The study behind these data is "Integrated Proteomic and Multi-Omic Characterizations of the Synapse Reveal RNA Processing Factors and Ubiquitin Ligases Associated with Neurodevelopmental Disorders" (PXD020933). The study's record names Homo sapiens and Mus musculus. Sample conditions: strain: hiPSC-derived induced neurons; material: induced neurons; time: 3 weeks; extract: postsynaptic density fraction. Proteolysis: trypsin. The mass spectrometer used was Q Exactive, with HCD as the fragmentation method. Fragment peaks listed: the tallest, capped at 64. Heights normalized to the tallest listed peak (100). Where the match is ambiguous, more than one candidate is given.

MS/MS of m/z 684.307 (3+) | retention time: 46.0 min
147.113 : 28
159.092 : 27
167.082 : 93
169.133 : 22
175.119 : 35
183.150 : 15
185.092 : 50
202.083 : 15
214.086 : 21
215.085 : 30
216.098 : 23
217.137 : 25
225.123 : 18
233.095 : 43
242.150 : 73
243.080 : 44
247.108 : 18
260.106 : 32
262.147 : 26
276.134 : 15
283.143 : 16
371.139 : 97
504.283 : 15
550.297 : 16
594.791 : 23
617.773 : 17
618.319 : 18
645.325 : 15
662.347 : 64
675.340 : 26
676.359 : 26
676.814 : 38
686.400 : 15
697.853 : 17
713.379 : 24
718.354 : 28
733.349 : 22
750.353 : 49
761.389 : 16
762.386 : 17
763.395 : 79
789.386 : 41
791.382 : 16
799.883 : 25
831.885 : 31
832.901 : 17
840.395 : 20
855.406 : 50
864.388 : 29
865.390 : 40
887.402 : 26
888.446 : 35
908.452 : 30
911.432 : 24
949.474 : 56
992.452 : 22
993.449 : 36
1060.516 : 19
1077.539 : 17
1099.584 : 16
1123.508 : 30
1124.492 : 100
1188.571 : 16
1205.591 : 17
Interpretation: EMQYFM[Oxidation]QQWTGTNKDK
Match confidence: 0.99
Mods: oxidation on M6
Molecular formula: C89H131N23O29S2
Theoretical neutral mass: 2049.8924 Da
Share of listed intensity explained: 38%
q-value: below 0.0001
Measured neutral mass: 2049.899 Da
Stretches of unproven order: E1-Q3, G11-T12, N13-D15
Interpreted peaks: 147.113 -> y1 | 504.283 -> y4 | 662.347 -> y6 | 763.395 -> y7 | 949.474 -> y8 | 1077.539 -> y9 | 1205.591 -> y10 | 676.814 -> y11++ | 750.353 -> y12++ | 831.885 -> y13++ | 645.325 -> y6-NH3 | 1060.516 -> y9-NH3 | 1188.571 -> y10-NH3 | 594.791 -> y10-NH3++ | 718.354 -> y12-CH4SO++ | 799.883 -> y13-CH4SO++ | 887.402 -> y14-NH3++ | 243.080 -> b2-H2O | 371.139 -> b3-H2O | 233.095 -> a2 | 159.092 -> imm W
Looks chimeric with: LQMQMDNLESR (2+, m/z 682.82): 175.119 -> y1 | 242.150 -> b2 | 618.319 -> y5 | 733.349 -> y6 | 864.388 -> y7 | 992.452 -> y8